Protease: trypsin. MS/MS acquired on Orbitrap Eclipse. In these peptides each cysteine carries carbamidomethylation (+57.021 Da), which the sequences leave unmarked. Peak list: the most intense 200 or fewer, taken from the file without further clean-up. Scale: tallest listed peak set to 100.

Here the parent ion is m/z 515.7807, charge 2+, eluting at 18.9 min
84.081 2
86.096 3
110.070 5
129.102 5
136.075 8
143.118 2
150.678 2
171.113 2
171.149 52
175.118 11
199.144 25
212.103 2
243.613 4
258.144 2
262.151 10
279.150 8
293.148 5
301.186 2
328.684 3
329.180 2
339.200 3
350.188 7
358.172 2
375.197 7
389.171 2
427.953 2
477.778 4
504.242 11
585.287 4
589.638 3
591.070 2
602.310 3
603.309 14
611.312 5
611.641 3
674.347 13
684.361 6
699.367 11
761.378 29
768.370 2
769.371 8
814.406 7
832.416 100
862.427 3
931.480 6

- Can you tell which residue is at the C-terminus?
  Arginine, symbol R.

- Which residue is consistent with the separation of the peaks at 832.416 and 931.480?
  The separation is 99.064, consistent with valine (V) at residue mass 99.068.

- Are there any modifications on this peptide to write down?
  Negative.

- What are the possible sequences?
  1) VVASAVEAER | high, 99%

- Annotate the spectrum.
  * 143.118 = VA-CO internal
* 171.113 = VA internal
* 171.149 = a2
* 175.118 = y1
* 199.144 = b2
* 258.144 = VAS internal
* 329.180 = VASA internal
* 339.200 = b4-H2O
* 358.172 = y3-NH3
* 375.197 = y3
* 504.242 = y4
* 603.309 = y5
* 674.347 = y6
* 761.378 = y7
* 814.406 = y8-H2O
* 832.416 = y8
* 931.480 = y9
Probable co-eluting peptide: HGHGPVVYPTEAGPK/3 at m/z 515.93, with y3 301.186, b6 585.287, y6 602.310, b7 684.361, y7 699.367, y8 862.427